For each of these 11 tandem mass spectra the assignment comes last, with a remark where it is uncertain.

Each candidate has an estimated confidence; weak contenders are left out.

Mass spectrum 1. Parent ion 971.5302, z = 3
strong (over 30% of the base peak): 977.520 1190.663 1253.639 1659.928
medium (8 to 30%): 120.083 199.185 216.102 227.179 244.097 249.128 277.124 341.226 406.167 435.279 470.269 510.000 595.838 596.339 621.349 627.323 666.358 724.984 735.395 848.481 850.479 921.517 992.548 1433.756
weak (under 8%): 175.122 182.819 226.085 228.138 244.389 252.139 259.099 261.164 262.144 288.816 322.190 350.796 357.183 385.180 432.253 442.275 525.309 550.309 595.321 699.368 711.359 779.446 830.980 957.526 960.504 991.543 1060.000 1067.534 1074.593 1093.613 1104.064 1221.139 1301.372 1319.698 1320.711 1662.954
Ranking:
- (+42.01)-DAGTITGLNVLRIINEPTAAAIAYGLDK: very likely, 90%
Annotated peaks: y(2) 262.144 | IIN internal 341.226 | INE internal 357.183 | y(4) 432.253 | IINE internal 470.269 | PTAAAI internal 525.309 | y(5) 595.321 | y(12)²⁺ 595.838 | y(12)²⁺ isotope 596.339 | y(6) 666.358 | y(7) 779.446 | y(8) 850.479 | y(9) 921.517 | y(10) 992.548 | y(11) 1093.613 | y(12) 1190.663 | y(13) 1319.698 | y(13) isotope 1320.711 | y(14) 1433.756 | y(16) 1659.928

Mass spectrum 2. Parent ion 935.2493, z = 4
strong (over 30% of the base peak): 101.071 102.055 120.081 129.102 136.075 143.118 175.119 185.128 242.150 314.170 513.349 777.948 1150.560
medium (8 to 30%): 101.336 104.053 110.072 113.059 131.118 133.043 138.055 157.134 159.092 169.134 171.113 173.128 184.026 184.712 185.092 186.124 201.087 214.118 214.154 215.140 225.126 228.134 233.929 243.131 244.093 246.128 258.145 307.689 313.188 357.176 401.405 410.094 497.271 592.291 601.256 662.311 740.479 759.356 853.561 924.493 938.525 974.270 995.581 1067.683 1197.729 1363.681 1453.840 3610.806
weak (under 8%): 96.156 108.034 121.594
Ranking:
- IAELC(+57.02)AN(+0.98)SIKDYELQLASYTSGLETLLNIPIKR: long shot, 35%
- IAELC(+57.02)ANSIKDYELQLASYTSGLETLLNIPIKR as its M+1 isotope: long shot, 30%
- IAELC(+57.02)ANSIKDYELQ(+0.98)LASYTSGLETLLNIPIKR: long shot, 25%
Annotated peaks for the leading candidate: Imm-Q 101.071 | Imm-E 102.055 | Imm-C(cam) 133.043 | Imm-Y 136.075 | a(2) 157.134 | y(1) 175.119 | b(2) 185.128 | SGL internal 258.145 | QLA internal 313.188 | b(3) 314.170 | y(4) 513.349 | y(6) 740.479 | y(7) 853.561 | y(17)²⁺ 938.525 | y(9) 1067.683

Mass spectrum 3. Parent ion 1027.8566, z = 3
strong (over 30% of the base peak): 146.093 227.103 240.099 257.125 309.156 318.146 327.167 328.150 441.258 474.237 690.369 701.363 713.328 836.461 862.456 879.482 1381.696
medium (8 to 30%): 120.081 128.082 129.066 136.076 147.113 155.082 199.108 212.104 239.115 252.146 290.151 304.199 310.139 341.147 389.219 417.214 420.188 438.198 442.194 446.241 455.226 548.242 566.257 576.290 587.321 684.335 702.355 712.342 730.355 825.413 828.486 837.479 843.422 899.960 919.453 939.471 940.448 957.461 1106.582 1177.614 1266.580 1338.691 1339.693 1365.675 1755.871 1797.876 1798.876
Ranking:
- QQPTQFINPETPGYVGFANLPNQVHR(+0.98)K: toss-up, 60%
- QQPTQFINPETPGYVGFANLPNQ(+0.98)VHRK: long shot, 20%
- QQPTQFINPETPGYVGFANLPN(+0.98)QVHRK: long shot, 10%
Annotated peaks for the leading candidate: Imm-F 120.081 | Imm-Y 136.076 | y(1) 147.113 | b(2)-H2O 239.115 | b(2)-NH3 240.099 | b(2) 257.125 | y(2) 304.199 | QPT-H2O internal 309.156 | PET-H2O internal 310.139 | PGY internal 318.146 | QPT internal 327.167 | PET internal 328.150 | NPE internal 341.147 | QFI internal 389.219 | PGYV internal 417.214 | b(4)-NH3 438.198 | y(3) 441.258 | NPET internal 442.194 | FANL internal 446.241 | b(4) 455.226 | PTQF internal 474.237 | b(5)-NH3 566.257 | PNQVH internal 576.290 | PTQFI internal 587.321 | PTQFIN internal 701.363 | a(6) 702.355 | b(6)-H2O 712.342 | b(6)-NH3 713.328 | b(6) 730.355 | y(7)-NH3 862.456 | y(7) 879.482 | b(8)-H2O 939.471 | b(8)-NH3 940.448

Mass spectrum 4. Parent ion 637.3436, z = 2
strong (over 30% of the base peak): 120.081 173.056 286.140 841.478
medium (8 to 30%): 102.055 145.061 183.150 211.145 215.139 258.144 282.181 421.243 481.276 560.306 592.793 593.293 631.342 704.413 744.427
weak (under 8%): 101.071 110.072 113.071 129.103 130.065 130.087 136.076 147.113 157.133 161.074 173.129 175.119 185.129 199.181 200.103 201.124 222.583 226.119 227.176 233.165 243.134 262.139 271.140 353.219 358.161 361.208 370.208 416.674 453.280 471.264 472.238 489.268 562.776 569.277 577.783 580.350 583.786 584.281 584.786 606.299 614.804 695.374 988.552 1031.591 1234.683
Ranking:
- (+43.01)-ELFPIAAQVDK: near certain, 99%
Annotated peaks: Imm-Q 101.071 | Imm-E 102.055 | Imm-F 120.081 | y(1)-H2O 129.103 | y(1)-NH3 130.087 | a(1) 145.061 | y(1) 147.113 | IA-CO internal 157.133 | b(1) 173.056 | PI-CO internal 183.150 | IA internal 185.129 | AQ internal 200.103 | PI internal 211.145 | a(2) 258.144 | y(2) 262.139 | AAQ internal 271.140 | PIA internal 282.181 | b(2) 286.140 | PIAA internal 353.219 | y(3) 361.208 | AAQV internal 370.208 | y(8)²⁺ 421.243 | y(4)-NH3 472.238 | PIAAQ internal 481.276 | y(4) 489.268 | y(5) 560.306 | PIAAQV internal 580.350 | y(6) 631.342 | y(7) 744.427 | y(8) 841.478 | y(9) 988.552

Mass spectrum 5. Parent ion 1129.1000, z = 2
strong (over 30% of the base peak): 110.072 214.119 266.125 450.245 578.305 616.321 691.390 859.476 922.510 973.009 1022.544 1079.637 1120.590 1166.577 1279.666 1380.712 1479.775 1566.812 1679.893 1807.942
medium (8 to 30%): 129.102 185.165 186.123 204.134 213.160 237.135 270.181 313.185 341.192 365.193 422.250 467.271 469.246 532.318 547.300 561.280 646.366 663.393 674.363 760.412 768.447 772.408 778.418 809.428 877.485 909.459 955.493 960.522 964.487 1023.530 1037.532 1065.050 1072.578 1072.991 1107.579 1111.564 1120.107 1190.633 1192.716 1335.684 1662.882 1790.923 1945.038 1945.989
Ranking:
- NVVHQLSVTLEDLYNGATRK: near certain, 99%
Annotated peaks: Imm-H 110.072 | y(1)-H2O 129.102 | a(2) 186.123 | b(2) 214.119 | VH internal 237.135 | HQ internal 266.125 | b(3) 313.185 | VHQ internal 365.193 | a(4) 422.250 | b(4) 450.245 | y(5) 532.318 | b(5)-NH3 561.280 | b(5) 578.305 | y(6) 646.366 | a(6) 663.393 | b(6)-NH3 674.363 | b(6) 691.390 | b(7)-H2O 760.412 | b(7) 778.418 | y(7) 809.428 | b(8)-H2O 859.476 | b(8) 877.485 | y(8) 922.510 | b(9)-H2O 960.522 | y(17)-NH3²⁺ 964.487 | y(17)²⁺ 973.009 | y(18)²⁺ 1022.544 | y(9) 1037.532 | parent-H2O²⁺ 1120.107 | parent-NH3²⁺ 1120.590 | y(10) 1166.577 | y(11) 1279.666 | b(12) 1335.684 | y(12) 1380.712 | y(13) 1479.775 | y(14) 1566.812 | y(15)-NH3 1662.882 | y(15) 1679.893 | y(16)-NH3 1790.923 | y(16) 1807.942 | y(17) 1945.038

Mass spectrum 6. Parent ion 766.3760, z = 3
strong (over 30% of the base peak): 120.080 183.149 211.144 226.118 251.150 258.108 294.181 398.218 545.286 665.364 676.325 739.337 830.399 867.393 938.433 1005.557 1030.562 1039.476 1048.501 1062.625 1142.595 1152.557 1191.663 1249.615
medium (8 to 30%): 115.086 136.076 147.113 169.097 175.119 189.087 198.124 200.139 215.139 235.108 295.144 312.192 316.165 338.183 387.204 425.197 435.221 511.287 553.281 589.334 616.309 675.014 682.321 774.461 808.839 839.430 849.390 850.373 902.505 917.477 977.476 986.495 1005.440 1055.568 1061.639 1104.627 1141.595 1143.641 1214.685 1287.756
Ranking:
- LHFFMPGFAPLTAQGSQQ(+0.98)YR: toss-up, 60%
- LHFFMPGFAPLTAQGSQ(+0.98)QYR: long shot, 35%
Annotated peaks for the leading candidate: Imm-F 120.080 | Imm-Y 136.076 | AP internal 169.097 | y(1) 175.119 | PL-CO internal 183.149 | PL internal 211.144 | LT internal 215.139 | b(2) 251.150 | QQ(+0.98) internal 258.108 | PLT-H2O internal 294.181 | FF internal 295.144 | PLT internal 312.192 | FAP internal 316.165 | y(2) 338.183 | b(3) 398.218 | y(7)-H2O²⁺ 425.197 | PLTAQ internal 511.287 | b(4) 545.286 | y(11)-H2O²⁺ 616.309 | b(5) 676.325 | y(5) 682.321 | y(6) 739.337 | b(7) 830.399 | y(7)-H2O 849.390 | y(7)-NH3 850.373 | y(7) 867.393 | y(8) 938.433 | b(8) 977.476 | y(9) 1039.476 | b(9) 1048.501 | y(10) 1152.557 | y(11) 1249.615

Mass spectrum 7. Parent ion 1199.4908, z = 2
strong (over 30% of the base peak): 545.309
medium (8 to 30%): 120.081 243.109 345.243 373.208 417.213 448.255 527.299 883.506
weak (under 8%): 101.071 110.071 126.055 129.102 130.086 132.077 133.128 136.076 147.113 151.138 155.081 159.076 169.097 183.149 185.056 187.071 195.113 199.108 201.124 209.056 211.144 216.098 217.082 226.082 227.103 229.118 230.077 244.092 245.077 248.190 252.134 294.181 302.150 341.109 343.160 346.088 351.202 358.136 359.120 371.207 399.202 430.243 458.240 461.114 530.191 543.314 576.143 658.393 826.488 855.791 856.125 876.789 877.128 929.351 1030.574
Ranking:
- NQDDDDDDDDGFFGPALPPGFK as its M+1 isotope: very likely, 85%
Annotated peaks: Imm-Q 101.071 | Imm-F 120.081 | y(1)-H2O 129.102 | y(1)-NH3 130.086 | y(1) 147.113 | GP internal 155.081 | PA internal 169.097 | LP-CO internal 183.149 | PP internal 195.113 | LP internal 211.144 | QD-CO internal 216.098 | b(2)-NH3 226.082 | b(2) 243.109 | QD internal 244.092 | PPG internal 252.134 | y(2) 294.181 | FGP internal 302.150 | b(3)-NH3 341.109 | DDD internal 346.088 | y(3) 351.202 | b(3) 358.136 | QDD internal 359.120 | PPGF internal 399.202 | y(4)-H2O 430.243 | y(4) 448.255 | DDDD internal 461.114 | y(5) 545.309 | y(6) 658.393 | y(8) 826.488 | y(9) 883.506 | y(10) 1030.574

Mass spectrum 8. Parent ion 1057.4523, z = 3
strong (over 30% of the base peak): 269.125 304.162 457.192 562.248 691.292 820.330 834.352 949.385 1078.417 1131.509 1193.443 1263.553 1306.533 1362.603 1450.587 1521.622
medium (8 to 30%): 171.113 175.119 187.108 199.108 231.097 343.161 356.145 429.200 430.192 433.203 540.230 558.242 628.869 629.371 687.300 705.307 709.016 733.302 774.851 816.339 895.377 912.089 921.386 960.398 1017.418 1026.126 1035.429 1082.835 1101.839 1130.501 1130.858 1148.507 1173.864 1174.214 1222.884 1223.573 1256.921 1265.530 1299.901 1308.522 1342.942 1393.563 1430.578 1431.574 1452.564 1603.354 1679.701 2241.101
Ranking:
- TPEETFESGGLDVQGTAGSLDEEEEEEER as its M+1 isotope: toss-up, 50%
- TPEETFESGGLDVQ(+0.98)GTAGSLDEEEEEEER: long shot, 35%
Annotated peaks for the leading candidate: a(2) 171.113 | y(1) 175.119 | b(2) 199.108 | ET internal 231.097 | y(2) 304.162 | DVQ internal 343.161 | PEE internal 356.145 | a(4) 429.200 | y(3) 433.203 | b(4) 457.192 | b(5)-H2O 540.230 | b(5) 558.242 | y(4) 562.248 | b(6)-H2O 687.300 | y(5) 691.292 | b(6) 705.307 | PEETFE internal 733.302 | b(7)-H2O 816.339 | y(6) 820.330 | b(7) 834.352 | y(16)-H2O²⁺ 895.377 | b(8) 921.386 | y(7) 949.385 | b(9)-H2O 960.398 | b(10)-H2O 1017.418 | b(10) 1035.429 | y(8) 1078.417 | b(11)-H2O 1130.501 | b(11)-H2O isotope 1131.509 | b(11) 1148.507 | y(9) 1193.443 | b(12) 1263.553 | y(10) 1306.533 | b(13) 1362.603 | y(11) 1393.563 | y(12) 1450.587 | y(13) 1521.622 | y(15) 1679.701

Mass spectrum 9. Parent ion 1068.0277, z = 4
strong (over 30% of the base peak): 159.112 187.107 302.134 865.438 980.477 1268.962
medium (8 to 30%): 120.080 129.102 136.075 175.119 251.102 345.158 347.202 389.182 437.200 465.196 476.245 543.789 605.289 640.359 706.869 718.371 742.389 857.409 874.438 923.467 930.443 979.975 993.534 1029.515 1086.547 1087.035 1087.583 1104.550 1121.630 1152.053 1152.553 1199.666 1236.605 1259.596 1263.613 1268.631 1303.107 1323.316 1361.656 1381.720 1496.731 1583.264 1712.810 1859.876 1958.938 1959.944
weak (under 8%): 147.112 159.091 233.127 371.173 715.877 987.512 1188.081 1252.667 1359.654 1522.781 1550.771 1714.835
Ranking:
- SVDYPC(+57.02)LLRPSYVLSGSAMNVVFSEDEMKKFLEEATR as its M+1 isotope: very likely, 90%
Annotated peaks: Imm-F 120.080 | Imm-Y 136.075 | a(2) 159.112 | y(1) 175.119 | b(2) 187.107 | SY internal 251.102 | b(3) 302.134 | MNV internal 345.158 | y(3) 347.202 | PC(+57.02)L internal 371.173 | EMK internal 389.182 | a(4) 437.200 | b(4) 465.196 | y(4) 476.245 | y(5) 605.289 | PC(+57.02)LLR internal 640.359 | y(6) 718.371 | y(7) 865.438 | y(15)²⁺ 930.443 | y(16)²⁺ 979.975 | y(16)²⁺ isotope 980.477 | y(8) 993.534 | y(17)²⁺ 1029.515 | b(9) 1104.550 | y(9) 1121.630 | y(19)²⁺ 1152.053 | y(19)²⁺ isotope 1152.553 | y(10) 1252.667 | y(22)²⁺ 1259.596 | y(33)³⁺ 1268.631 | y(33)³⁺ isotope 1268.962 | y(23)²⁺ 1303.107 | y(24)²⁺ 1359.654 | y(11) 1381.720 | y(12) 1496.731 | b(13) 1550.771 | y(14) 1712.810 | y(15) 1859.876 | y(16) 1958.938 | y(16) isotope 1959.944

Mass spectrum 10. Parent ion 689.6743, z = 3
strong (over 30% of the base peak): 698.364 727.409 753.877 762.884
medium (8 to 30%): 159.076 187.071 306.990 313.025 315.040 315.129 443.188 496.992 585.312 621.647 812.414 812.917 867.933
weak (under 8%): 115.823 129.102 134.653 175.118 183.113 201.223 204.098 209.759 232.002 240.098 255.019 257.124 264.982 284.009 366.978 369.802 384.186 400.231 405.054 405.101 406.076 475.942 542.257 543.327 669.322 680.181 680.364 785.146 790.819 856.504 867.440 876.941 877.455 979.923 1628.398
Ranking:
- DAQQVEPEGQEKPSPATVR as its M+1 isotope: very likely, 90%
Annotated peaks: a(2) 159.076 | y(1) 175.118 | b(2) 187.071 | QQ internal 257.124 | b(3) 315.129 | b(4) 443.188 | b(5) 542.257 | y(5) 543.327 | y(11)²⁺ 585.312 | PEGQEK internal 669.322 | y(13)²⁺ 698.364 | y(7) 727.409 | y(14)-H2O²⁺ 753.877 | y(14)²⁺ 762.884 | y(15)²⁺ 812.414 | y(15)²⁺ isotope 812.917 | y(16)-H2O²⁺ 867.440 | y(16)-NH3²⁺ 867.933

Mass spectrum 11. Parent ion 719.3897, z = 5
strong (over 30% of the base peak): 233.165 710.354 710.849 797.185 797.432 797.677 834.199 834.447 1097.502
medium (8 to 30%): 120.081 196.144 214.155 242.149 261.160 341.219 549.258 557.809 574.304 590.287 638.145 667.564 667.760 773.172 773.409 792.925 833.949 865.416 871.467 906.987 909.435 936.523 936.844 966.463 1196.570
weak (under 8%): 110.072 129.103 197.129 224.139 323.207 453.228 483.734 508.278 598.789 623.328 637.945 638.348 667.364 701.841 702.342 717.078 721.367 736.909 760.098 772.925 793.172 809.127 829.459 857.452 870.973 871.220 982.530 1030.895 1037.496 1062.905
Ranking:
- IFFPGSHPVRGVQVMKVGKLQLHQGMFPQAMK: very likely, 90%
Annotated peaks: Imm-H 110.072 | Imm-F 120.081 | y(1)-H2O 129.103 | a(2) 233.165 | b(2) 261.160 | y(5) 574.304 | y(29)⁵⁺ 637.945 | y(29)⁵⁺ isotope 638.145 | y(29)⁵⁺ 2nd isotope 638.348 | y(30)⁵⁺ 667.364 | y(30)⁵⁺ isotope 667.564 | y(30)⁵⁺ 2nd isotope 667.760 | y(6) 721.367 | y(15)²⁺ 857.452 | y(16)²⁺ 906.987 | y(8) 909.435 | y(25)³⁺ 936.523 | b(9) 982.530 | y(9) 1037.496
Probable second peptide in the scan: QLVMTFQHFMR [z=2] - b(2) 242.149 | b(3) 341.219 | y(3) 453.228 | y(4) 590.287 | y(6) 865.416 | y(7) 966.463 | y(8) 1097.502 | y(9) 1196.570

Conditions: The sample was taken from Homo sapiens. Cleaved with trypsin. Ions fragmented via HCD.